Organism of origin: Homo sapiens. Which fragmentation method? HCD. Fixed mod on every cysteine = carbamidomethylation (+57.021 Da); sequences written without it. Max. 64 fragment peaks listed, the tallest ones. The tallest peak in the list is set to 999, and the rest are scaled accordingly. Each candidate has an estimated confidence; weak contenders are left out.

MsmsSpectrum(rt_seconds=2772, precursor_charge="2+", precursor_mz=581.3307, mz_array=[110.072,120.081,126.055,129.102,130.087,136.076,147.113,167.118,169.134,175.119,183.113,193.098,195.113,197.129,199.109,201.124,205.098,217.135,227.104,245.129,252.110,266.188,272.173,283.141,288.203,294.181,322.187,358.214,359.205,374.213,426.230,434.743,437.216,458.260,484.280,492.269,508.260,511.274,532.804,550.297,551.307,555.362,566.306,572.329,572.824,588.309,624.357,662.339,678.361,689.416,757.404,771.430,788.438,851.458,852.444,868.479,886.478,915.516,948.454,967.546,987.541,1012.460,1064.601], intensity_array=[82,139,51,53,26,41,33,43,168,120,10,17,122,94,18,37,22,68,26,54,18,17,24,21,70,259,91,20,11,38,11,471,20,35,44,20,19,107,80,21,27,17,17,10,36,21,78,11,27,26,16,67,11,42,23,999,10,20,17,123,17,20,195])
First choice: PPVPFLHAQR
Reliability: 0.99
Lower-ranked matches: none found
Chemical formula: C55H84N16O12; Theoretical neutral mass: 1160.6455 Da; Precursor mass error: +1.2 ppm; Share of listed intensity explained: 80%; Bond coverage: 8 of 9; From protein: GPI-anchor transamidase component PIGT (PIGT, Q969N2); Protein positions: 347-356; Order not shown by the fragments: A8-Q9
What each peak is: y7 at 868.479, y7++ at 434.743, b3 at 294.181, y9 at 1064.601, int(PV-CO) at 169.134, immonium F at 120.081, y8 at 967.546, b2 at 195.113, y1 at 175.119, y4 at 511.274, int(PV) at 197.129, int(LHA) at 322.187, immonium H at 110.072, y9++ at 532.804, y5 at 624.357, int(PF-CO) at 217.135, y6 at 771.430, int(PF) at 245.129, y8++ at 484.280, a2 at 167.118, y7-NH3 at 851.458, y3 at 374.213, int(PFL) at 358.214, a3 at 266.188, int(PFLHA) at 566.306, b9 at 987.541, y7-NH3++ at 426.230, parent-H2O++ at 572.329